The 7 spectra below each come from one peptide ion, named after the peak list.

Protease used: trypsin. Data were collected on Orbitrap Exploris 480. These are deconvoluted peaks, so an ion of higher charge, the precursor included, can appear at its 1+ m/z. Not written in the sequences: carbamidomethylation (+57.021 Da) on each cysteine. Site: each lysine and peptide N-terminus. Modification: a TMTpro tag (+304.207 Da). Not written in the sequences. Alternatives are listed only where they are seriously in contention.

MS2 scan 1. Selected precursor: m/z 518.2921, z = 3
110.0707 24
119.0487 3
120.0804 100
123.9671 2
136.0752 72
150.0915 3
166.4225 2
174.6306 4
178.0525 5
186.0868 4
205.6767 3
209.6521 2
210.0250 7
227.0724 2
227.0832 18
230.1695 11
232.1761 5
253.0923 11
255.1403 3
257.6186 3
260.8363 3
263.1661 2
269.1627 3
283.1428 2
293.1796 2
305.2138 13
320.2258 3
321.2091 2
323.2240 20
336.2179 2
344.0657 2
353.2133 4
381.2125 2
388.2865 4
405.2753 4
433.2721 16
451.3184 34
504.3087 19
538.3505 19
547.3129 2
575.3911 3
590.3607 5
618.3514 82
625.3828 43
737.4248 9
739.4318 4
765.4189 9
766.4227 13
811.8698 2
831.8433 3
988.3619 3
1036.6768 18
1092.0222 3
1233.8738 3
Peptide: GAANFYSSK
Conf.: 0.99
Molecular formula: C58[13C]14H111N13[15N]4O20
Bonds covered: 7 of 8
Neutral mass: 1551.854 Da
Ions assigned:
110.0707 24 ?
119.0487 3 ?
120.0804 100 imm. F
123.9671 2 ?
136.0752 72 imm. Y
150.0915 3 ?
166.4225 2 ?
174.6306 4 ?
178.0525 5 ?
186.0868 4 internal AN
205.6767 3 ?
209.6521 2 ?
210.0250 7 ?
227.0724 2 ?
227.0832 18 ?
230.1695 11 ?
232.1761 5 ?
253.0923 11 ?
255.1403 3 ?
257.6186 3 ?
260.8363 3 ?
263.1661 2 ?
269.1627 3 ?
283.1428 2 ?
293.1796 2 ?
305.2138 13 whole tag
320.2258 3 ?
321.2091 2 ?
323.2240 20 ?
336.2179 2 ?
344.0657 2 ?
353.2133 4 ?
381.2125 2 ?
388.2865 4 ?
405.2753 4 a2
433.2721 16 b2
451.3184 34 y1
504.3087 19 b3
538.3505 19 y2
547.3129 2 ?
575.3911 3 ?
590.3607 5 a4
618.3514 82 b4
625.3828 43 y3
737.4248 9 a5
739.4318 4 ?
765.4189 9 b5
766.4227 13 ?
811.8698 2 ?
831.8433 3 ?
988.3619 3 ?
1036.6768 18 ?
1092.0222 3 ?
1233.8738 3 ?

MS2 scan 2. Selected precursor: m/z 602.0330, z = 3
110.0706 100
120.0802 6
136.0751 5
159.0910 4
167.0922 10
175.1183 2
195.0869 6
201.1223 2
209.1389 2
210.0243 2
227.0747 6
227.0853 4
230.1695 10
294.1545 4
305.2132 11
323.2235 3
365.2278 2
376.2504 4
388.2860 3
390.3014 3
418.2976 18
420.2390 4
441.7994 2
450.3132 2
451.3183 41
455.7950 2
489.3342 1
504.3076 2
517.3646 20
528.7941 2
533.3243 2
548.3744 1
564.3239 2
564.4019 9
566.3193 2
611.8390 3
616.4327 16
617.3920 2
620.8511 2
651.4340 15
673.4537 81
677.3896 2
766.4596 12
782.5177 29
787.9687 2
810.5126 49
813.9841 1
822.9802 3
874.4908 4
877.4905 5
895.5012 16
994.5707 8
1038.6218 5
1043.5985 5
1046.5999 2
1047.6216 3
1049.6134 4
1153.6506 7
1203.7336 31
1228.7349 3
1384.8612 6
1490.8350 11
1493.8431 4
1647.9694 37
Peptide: LVVGHVEDSIK
Conf.: 0.99
Molecular formula: C69[13C]14H140N16[15N]4O23
Bonds covered: 10 of 10
Neutral mass: 1803.077 Da
Ions assigned:
110.0706 100 imm. H
120.0802 6 ?
136.0751 5 ?
159.0910 4 ?
167.0922 10 internal GH-CO
175.1183 2 ?
195.0869 6 internal GH
201.1223 2 internal SI
209.1389 2 ?
210.0243 2 ?
227.0747 6 ?
227.0853 4 ?
230.1695 10 ?
294.1545 4 internal VGH
305.2132 11 whole tag
323.2235 3 ?
365.2278 2 ?
376.2504 4 ?
388.2860 3 ?
390.3014 3 a1
418.2976 18 b1
420.2390 4 ?
441.7994 2 ?
450.3132 2 ?
451.3183 41 y1
455.7950 2 ?
489.3342 1 ?
504.3076 2 ?
517.3646 20 b2
528.7941 2 ?
533.3243 2 ?
548.3744 1 ?
564.3239 2 ?
564.4019 9 y2
566.3193 2 y7^2
611.8390 3 b9-H2O^2
616.4327 16 b3
617.3920 2 ?
620.8511 2 ?
651.4340 15 y3
673.4537 81 b4
677.3896 2 b10^2
766.4596 12 y4
782.5177 29 a5
787.9687 2 ?
810.5126 49 b5
813.9841 1 ?
822.9802 3 ?
874.4908 4 ?
877.4905 5 y5-H2O
895.5012 16 y5
994.5707 8 y6
1038.6218 5 b7
1043.5985 5 ?
1046.5999 2 ?
1047.6216 3 ?
1049.6134 4 ?
1153.6506 7 b8
1203.7336 31 ?
1228.7349 3 ?
1384.8612 6 ?
1490.8350 11 ?
1493.8431 4 ?
1647.9694 37 ?

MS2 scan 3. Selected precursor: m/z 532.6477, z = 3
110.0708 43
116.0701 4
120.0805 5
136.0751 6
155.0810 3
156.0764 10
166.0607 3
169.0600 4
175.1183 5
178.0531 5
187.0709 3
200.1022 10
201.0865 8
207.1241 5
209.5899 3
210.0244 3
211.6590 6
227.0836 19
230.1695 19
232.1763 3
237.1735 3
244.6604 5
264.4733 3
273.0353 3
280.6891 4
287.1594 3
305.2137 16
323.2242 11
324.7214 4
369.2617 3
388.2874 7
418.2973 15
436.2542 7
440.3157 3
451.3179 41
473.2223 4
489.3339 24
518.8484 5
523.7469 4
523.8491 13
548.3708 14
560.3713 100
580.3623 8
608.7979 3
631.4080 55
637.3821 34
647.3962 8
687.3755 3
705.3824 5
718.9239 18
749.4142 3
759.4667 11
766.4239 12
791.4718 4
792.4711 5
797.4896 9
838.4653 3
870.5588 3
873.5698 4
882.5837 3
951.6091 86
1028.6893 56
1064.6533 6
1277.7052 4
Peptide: LAAAQAEGEK
Conf.: 0.99
Molecular formula: C57[13C]14H120N14[15N]4O22
Bonds covered: 9 of 9
Neutral mass: 1594.921 Da
Ions assigned:
110.0708 43 ?
116.0701 4 ?
120.0805 5 ?
136.0751 6 ?
155.0810 3 ?
156.0764 10 ?
166.0607 3 ?
169.0600 4 ?
175.1183 5 ?
178.0531 5 ?
187.0709 3 ?
200.1022 10 ?
201.0865 8 ?
207.1241 5 ?
209.5899 3 ?
210.0244 3 ?
211.6590 6 ?
227.0836 19 ?
230.1695 19 ?
232.1763 3 ?
237.1735 3 ?
244.6604 5 ?
264.4733 3 ?
273.0353 3 ?
280.6891 4 ?
287.1594 3 ?
305.2137 16 whole tag
323.2242 11 ?
324.7214 4 ?
369.2617 3 ?
388.2874 7 ?
418.2973 15 b1
436.2542 7 ?
440.3157 3 ?
451.3179 41 y1
473.2223 4 ?
489.3339 24 b2
518.8484 5 ?
523.7469 4 ?
523.8491 13 ?
548.3708 14 ?
560.3713 100 b3
580.3623 8 y2
608.7979 3 ?
631.4080 55 b4
637.3821 34 y3
647.3962 8 ?
687.3755 3 ?
705.3824 5 ?
718.9239 18 ?
749.4142 3 ?
759.4667 11 b5
766.4239 12 y4
791.4718 4 ?
792.4711 5 ?
797.4896 9 ?
838.4653 3 ?
870.5588 3 ?
873.5698 4 ?
882.5837 3 ?
951.6091 86 ?
1028.6893 56 ?
1064.6533 6 ?
1277.7052 4 ?

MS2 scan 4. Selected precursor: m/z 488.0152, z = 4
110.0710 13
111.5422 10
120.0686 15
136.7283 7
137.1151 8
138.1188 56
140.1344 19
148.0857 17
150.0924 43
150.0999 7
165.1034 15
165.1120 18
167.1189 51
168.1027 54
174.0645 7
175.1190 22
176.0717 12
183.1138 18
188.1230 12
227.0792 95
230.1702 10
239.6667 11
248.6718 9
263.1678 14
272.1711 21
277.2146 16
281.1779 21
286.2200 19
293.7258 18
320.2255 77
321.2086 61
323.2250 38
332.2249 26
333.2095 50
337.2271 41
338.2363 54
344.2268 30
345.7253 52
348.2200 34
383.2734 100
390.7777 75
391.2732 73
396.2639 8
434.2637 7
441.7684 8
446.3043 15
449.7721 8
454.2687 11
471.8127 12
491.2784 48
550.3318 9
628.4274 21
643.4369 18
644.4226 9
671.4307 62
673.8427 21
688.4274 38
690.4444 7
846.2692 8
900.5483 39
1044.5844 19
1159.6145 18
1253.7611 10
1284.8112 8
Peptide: EGIGEDHANKDR
Conf.: 0.90
Molecular formula: C69[13C]14H135N21[15N]4O28
Bonds covered: 5 of 11
Neutral mass: 1948.032 Da
Ions assigned:
110.0710 13 imm. H
111.5422 10 ?
120.0686 15 ?
136.7283 7 ?
137.1151 8 ?
138.1188 56 ?
140.1344 19 ?
148.0857 17 ?
150.0924 43 ?
150.0999 7 ?
165.1034 15 ?
165.1120 18 ?
167.1189 51 ?
168.1027 54 ?
174.0645 7 ?
175.1190 22 y1
176.0717 12 ?
183.1138 18 ?
188.1230 12 ?
227.0792 95 ?
230.1702 10 ?
239.6667 11 ?
248.6718 9 ?
263.1678 14 ?
272.1711 21 ?
277.2146 16 ?
281.1779 21 ?
286.2200 19 ?
293.7258 18 ?
320.2255 77 ?
321.2086 61 ?
323.2250 38 ?
332.2249 26 ?
333.2095 50 ?
337.2271 41 ?
338.2363 54 ?
344.2268 30 ?
345.7253 52 ?
348.2200 34 ?
383.2734 100 ?
390.7777 75 ?
391.2732 73 ?
396.2639 8 ?
434.2637 7 ?
441.7684 8 ?
446.3043 15 ?
449.7721 8 ?
454.2687 11 y5^2
471.8127 12 ?
491.2784 48 b2
550.3318 9 ?
628.4274 21 ?
643.4369 18 ?
644.4226 9 ?
671.4307 62 ?
673.8427 21 ?
688.4274 38 ?
690.4444 7 ?
846.2692 8 ?
900.5483 39 ?
1044.5844 19 y6
1159.6145 18 y7
1253.7611 10 ?
1284.8112 8 ?

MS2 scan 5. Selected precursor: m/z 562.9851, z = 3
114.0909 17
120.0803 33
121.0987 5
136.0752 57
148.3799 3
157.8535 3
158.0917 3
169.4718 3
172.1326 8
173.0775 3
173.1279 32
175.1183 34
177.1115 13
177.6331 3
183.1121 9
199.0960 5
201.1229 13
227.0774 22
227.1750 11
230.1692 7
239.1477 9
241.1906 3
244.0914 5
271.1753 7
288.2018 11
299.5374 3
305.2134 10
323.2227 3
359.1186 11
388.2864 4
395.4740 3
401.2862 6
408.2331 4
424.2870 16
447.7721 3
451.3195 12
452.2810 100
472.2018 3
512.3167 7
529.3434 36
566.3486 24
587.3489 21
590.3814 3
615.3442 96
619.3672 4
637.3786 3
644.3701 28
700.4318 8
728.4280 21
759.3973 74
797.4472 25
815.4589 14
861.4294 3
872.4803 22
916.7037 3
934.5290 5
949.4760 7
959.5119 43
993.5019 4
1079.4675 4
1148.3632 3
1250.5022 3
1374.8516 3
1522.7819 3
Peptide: FYLSLDDQLLR
Conf.: 0.99
Molecular formula: C72[13C]7H124N16[15N]2O22
Bonds covered: 10 of 10
Neutral mass: 1685.933 Da
Ions assigned:
114.0909 17 ?
120.0803 33 imm. F
121.0987 5 ?
136.0752 57 imm. Y
148.3799 3 ?
157.8535 3 ?
158.0917 3 y1-NH3
169.4718 3 ?
172.1326 8 ?
173.0775 3 ?
173.1279 32 internal LS-CO
175.1183 34 y1
177.1115 13 ?
177.6331 3 ?
183.1121 9 internal LS-H2O
199.0960 5 ?
201.1229 13 internal LS
227.0774 22 ?
227.1750 11 internal LL
230.1692 7 ?
239.1477 9 ?
241.1906 3 ?
244.0914 5 internal DQ
271.1753 7 y2-NH3
288.2018 11 y2
299.5374 3 ?
305.2134 10 whole tag
323.2227 3 ?
359.1186 11 internal DDQ
388.2864 4 ?
395.4740 3 ?
401.2862 6 y3
408.2331 4 ?
424.2870 16 a1
447.7721 3 ?
451.3195 12 ?
452.2810 100 b1
472.2018 3 internal LDDQ
512.3167 7 y4-NH3
529.3434 36 y4
566.3486 24 ?
587.3489 21 a2
590.3814 3 ?
615.3442 96 b2
619.3672 4 ?
637.3786 3 ?
644.3701 28 y5
700.4318 8 a3
728.4280 21 b3
759.3973 74 y6
797.4472 25 b4-H2O
815.4589 14 b4
861.4294 3 ?
872.4803 22 y7
916.7037 3 ?
934.5290 5 ?
949.4760 7 ?
959.5119 43 y8
993.5019 4 ?
1079.4675 4 ?
1148.3632 3 ?
1250.5022 3 ?
1374.8516 3 ?
1522.7819 3 ?

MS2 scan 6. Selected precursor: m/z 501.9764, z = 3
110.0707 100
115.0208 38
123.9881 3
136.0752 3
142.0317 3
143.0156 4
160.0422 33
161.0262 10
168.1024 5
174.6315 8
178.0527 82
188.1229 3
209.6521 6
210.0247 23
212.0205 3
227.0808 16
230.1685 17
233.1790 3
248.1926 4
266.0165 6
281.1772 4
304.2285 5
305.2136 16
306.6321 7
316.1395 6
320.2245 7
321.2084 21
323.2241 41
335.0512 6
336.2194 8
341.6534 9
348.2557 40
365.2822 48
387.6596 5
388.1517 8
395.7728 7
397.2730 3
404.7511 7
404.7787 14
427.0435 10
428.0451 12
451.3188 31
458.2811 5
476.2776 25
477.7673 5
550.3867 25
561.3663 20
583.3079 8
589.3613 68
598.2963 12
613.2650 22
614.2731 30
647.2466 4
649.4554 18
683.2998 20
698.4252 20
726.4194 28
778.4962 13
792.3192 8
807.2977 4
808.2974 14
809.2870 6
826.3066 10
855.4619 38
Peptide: GNLHEVVK
Conf.: 0.99
Molecular formula: C55[13C]14H116N14[15N]4O18
Bonds covered: 6 of 7
Neutral mass: 1502.907 Da
Ions assigned:
110.0707 100 imm. H
115.0208 38 ?
123.9881 3 ?
136.0752 3 ?
142.0317 3 ?
143.0156 4 ?
160.0422 33 ?
161.0262 10 ?
168.1024 5 ?
174.6315 8 ?
178.0527 82 ?
188.1229 3 ?
209.6521 6 ?
210.0247 23 ?
212.0205 3 ?
227.0808 16 ?
230.1685 17 ?
233.1790 3 ?
248.1926 4 ?
266.0165 6 ?
281.1772 4 ?
304.2285 5 ?
305.2136 16 whole tag
306.6321 7 ?
316.1395 6 ?
320.2245 7 ?
321.2084 21 ?
323.2241 41 ?
335.0512 6 ?
336.2194 8 ?
341.6534 9 ?
348.2557 40 ?
365.2822 48 ?
387.6596 5 ?
388.1517 8 ?
395.7728 7 ?
397.2730 3 ?
404.7511 7 ?
404.7787 14 ?
427.0435 10 ?
428.0451 12 ?
451.3188 31 y1
458.2811 5 y5^2
476.2776 25 b2
477.7673 5 b6^2
550.3867 25 y2
561.3663 20 a3
583.3079 8 ?
589.3613 68 b3
598.2963 12 ?
613.2650 22 ?
614.2731 30 ?
647.2466 4 ?
649.4554 18 y3
683.2998 20 ?
698.4252 20 a4
726.4194 28 b4
778.4962 13 y4
792.3192 8 ?
807.2977 4 ?
808.2974 14 ?
809.2870 6 ?
826.3066 10 ?
855.4619 38 b5

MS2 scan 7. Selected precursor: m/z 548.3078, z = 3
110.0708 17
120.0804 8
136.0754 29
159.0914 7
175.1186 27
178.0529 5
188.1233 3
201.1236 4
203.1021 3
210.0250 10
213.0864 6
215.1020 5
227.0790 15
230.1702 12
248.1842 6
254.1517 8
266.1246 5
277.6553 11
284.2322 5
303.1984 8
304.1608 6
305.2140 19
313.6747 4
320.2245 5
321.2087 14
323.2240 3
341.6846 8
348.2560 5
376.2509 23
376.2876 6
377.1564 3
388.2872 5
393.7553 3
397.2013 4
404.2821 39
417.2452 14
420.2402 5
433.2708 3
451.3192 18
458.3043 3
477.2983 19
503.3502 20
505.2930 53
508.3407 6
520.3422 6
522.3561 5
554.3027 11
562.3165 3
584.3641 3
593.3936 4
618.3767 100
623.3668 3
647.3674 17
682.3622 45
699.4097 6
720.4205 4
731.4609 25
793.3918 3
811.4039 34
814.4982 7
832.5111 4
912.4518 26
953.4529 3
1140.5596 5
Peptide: VVDLTEGAHIER
Conf.: 0.99
Molecular formula: C65[13C]7H120N18[15N]2O23
Bonds covered: 10 of 11
Neutral mass: 1641.902 Da
Ions assigned:
110.0708 17 imm. H
120.0804 8 ?
136.0754 29 ?
159.0914 7 ?
175.1186 27 y1
178.0529 5 ?
188.1233 3 ?
201.1236 4 ?
203.1021 3 ?
210.0250 10 ?
213.0864 6 ?
215.1020 5 internal VD
227.0790 15 ?
230.1702 12 ?
248.1842 6 ?
254.1517 8 ?
266.1246 5 internal GAH
277.6553 11 y4^2
284.2322 5 ?
303.1984 8 ?
304.1608 6 y2
305.2140 19 whole tag
313.6747 4 ?
320.2245 5 ?
321.2087 14 ?
323.2240 3 ?
341.6846 8 y6^2
348.2560 5 ?
376.2509 23 ?
376.2876 6 a1
377.1564 3 ?
388.2872 5 ?
393.7553 3 ?
397.2013 4 y7-H2O^2
404.2821 39 b1
417.2452 14 y3
420.2402 5 ?
433.2708 3 ?
451.3192 18 ?
458.3043 3 ?
477.2983 19 ?
503.3502 20 b2
505.2930 53 ?
508.3407 6 ?
520.3422 6 ?
522.3561 5 ?
554.3027 11 y4
562.3165 3 ?
584.3641 3 ?
593.3936 4 ?
618.3767 100 b3
623.3668 3 ?
647.3674 17 ?
682.3622 45 y6
699.4097 6 ?
720.4205 4 ?
731.4609 25 b4
793.3918 3 y7-H2O
811.4039 34 y7
814.4982 7 b5-H2O
832.5111 4 b5
912.4518 26 y8
953.4529 3 ?
1140.5596 5 y10